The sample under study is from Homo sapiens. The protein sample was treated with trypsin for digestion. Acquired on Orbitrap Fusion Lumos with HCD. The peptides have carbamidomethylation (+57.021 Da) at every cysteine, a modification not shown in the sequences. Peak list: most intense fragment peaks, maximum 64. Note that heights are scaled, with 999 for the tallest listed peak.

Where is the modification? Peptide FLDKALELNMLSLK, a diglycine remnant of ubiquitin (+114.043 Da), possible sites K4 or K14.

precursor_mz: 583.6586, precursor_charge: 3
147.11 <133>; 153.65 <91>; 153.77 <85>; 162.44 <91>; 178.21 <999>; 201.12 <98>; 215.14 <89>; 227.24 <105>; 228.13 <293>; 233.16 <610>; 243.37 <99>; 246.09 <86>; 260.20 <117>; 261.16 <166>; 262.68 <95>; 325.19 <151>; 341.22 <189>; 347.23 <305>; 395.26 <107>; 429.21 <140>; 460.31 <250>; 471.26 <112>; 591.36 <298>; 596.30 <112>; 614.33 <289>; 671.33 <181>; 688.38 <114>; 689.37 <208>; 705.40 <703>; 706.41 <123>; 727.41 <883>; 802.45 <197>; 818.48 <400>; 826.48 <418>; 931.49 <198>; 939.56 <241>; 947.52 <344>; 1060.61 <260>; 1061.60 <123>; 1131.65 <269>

It sits on K4: FLDK(gg)ALELNMLSLK. Localization to K4 is in line with y3 at 347.23, y7 at 818.48 and y8 at 947.52; localization to K14 is not.

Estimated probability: 99%
Ions assigned: y6 (705.40), a2 (233.16), y7 (818.48), y8 (947.52), y3 (347.23), y5 (591.36), internal LN (228.13), y10 (1131.65), y9 (1060.61), y4 (460.31), b7 (931.49), b6 (802.45), b2 (261.16), internal DK(gg)A (429.21), y1 (147.11), y2 (260.20), internal LDK(gg) (471.26), internal LS (201.12)